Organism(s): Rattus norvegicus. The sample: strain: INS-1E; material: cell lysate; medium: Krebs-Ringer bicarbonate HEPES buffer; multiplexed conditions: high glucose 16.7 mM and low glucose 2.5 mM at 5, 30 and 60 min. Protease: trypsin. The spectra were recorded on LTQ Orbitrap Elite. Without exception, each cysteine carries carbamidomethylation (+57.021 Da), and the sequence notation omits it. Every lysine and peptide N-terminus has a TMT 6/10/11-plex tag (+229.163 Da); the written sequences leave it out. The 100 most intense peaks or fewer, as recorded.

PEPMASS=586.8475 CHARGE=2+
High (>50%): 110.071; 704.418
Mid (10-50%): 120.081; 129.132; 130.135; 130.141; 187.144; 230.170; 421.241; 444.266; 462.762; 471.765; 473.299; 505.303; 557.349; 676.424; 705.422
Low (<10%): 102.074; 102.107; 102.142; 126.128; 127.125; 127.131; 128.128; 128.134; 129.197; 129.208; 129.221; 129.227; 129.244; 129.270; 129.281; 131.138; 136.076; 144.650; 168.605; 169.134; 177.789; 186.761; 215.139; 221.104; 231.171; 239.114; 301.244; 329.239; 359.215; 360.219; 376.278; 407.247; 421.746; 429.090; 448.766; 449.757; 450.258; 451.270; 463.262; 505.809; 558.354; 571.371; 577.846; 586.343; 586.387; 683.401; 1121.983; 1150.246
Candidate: VDIFHTLV
Confidence in the match: 95%
Monoisotopic mass: 1171.6804 Da | Error: +0.0 ppm | Matched intensity: 77% | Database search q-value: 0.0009 | Source protein: Intraflagellar transport 27 (Ift27, A0A8I5ZYK4) | Species: Rattus norvegicus | Neutral mass: 1171.680 Da
Identified fragments:
b1 329.239
b2 444.266
b3 557.349
b4 704.418
b5^2+ 421.241
b6^2+ 471.765
y4-H2O 451.270
b6-H2O^2+ 462.762
a1 301.244
a4 676.424
parent-H2O^2+ 577.846
internal TL-CO 187.144
internal TL 215.139
internal HT-H2O 221.104
internal HT 239.114
Imm-H 110.071
Imm-F 120.081
cleaved tag 230.170
tag reporter 126.128
tag reporter 127.125
tag reporter 127.131
tag reporter 128.128
tag reporter 128.134
tag reporter 129.132
tag reporter 130.135
tag reporter 130.141
tag reporter 131.138
cleaved tag iso1 231.171
b5^2+ iso1 421.746
b6-H2O^2+ iso1 463.262
b3 iso1 558.354
b4 iso1 705.422